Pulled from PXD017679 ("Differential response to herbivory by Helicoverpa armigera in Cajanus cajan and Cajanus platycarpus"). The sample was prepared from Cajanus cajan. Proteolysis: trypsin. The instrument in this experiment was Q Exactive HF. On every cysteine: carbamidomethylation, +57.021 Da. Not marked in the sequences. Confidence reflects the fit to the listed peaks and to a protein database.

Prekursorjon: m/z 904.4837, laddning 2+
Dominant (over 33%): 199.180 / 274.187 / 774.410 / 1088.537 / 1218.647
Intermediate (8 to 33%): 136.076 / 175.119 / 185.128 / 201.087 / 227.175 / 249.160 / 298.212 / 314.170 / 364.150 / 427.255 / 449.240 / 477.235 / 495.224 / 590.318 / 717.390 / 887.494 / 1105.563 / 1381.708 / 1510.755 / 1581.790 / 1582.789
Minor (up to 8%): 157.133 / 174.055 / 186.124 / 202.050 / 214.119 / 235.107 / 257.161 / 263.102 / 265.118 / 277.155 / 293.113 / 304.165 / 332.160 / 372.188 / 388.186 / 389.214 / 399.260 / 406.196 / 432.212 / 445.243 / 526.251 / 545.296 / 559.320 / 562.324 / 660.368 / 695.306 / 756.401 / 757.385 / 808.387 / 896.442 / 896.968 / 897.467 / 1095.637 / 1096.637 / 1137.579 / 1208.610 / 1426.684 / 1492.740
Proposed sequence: IIAEYIW(+31.99)IGGTGIDVR [probable]
Mods: dioxidation on W7; Theoretical neutral mass: 1806.9516 Da; Backbone bonds with an ion: 13 of 15; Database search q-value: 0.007; From protein: Glutamine synthetase (KK1_005408, A0A151U0G8); Position in protein: 79-94; Observed mass: 1806.953 Da
Assigned peaks:
175.119: y1
274.187: y2
389.214: y3
559.320: y5
660.368: y6
717.390: y7
774.410: y8
887.494: y9
1105.563: y10
1218.647: y11
1381.708: y12
1510.755: y13
1581.790: y14
227.175: b2
298.212: b3
427.255: b4
590.318: b5
257.161: y2-NH3
372.188: y3-NH3
756.401: y8-H2O
757.385: y8-NH3
1088.537: y10-NH3
1492.740: y13-H2O
199.180: a2
399.260: a4
562.324: a5
157.133: internal IA-CO
185.128: internal IA
201.087: internal AE
249.160: internal YI-CO
265.118: internal EY-CO
277.155: internal YI
293.113: internal EY
304.165: internal IW(+31.99)-CO
314.170: internal IAE
332.160: internal IW(+31.99)
364.150: internal AEY
388.186: internal EYI-H2O
406.196: internal EYI
445.243: internal IW(+31.99)I
477.235: internal IAEY
495.224: internal YIW(+31.99)
136.076: Imm-Y
1582.789: y14 isotope